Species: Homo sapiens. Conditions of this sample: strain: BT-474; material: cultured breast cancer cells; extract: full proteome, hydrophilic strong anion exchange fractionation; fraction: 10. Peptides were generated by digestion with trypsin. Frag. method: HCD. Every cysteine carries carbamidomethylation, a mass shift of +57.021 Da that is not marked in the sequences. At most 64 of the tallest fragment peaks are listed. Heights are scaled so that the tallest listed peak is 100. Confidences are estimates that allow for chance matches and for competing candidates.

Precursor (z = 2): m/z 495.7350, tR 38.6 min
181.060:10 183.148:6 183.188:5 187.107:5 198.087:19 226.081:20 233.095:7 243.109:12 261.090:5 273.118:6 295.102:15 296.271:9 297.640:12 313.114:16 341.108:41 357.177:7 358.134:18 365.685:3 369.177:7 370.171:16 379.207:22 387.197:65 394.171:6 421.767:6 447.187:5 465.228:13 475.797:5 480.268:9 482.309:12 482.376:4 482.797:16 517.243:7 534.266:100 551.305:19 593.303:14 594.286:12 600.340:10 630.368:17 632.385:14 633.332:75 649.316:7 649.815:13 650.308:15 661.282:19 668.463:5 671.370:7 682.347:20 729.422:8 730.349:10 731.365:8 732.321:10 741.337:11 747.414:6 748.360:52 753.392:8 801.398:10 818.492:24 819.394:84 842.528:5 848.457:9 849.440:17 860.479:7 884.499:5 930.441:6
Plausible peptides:
1. [Carbamyl]-QADVFPDR - 0.99
Theoretical neutral mass: 989.4567 Da | Bonds covered: 5 of 7 | Precursor neutral mass: 989.455 Da
Annotation: [(226.081, "b2-NH3"), (243.109, "b2"), (273.118, "y2-NH3"), (341.108, "b3-NH3"), (358.134, "b3"), (370.171, "y3-NH3"), (387.197, "y3"), (517.243, "y4-NH3"), (534.266, "y4"), (633.332, "y5"), (730.349, "y6-H2O"), (748.360, "y6"), (819.394, "y7")]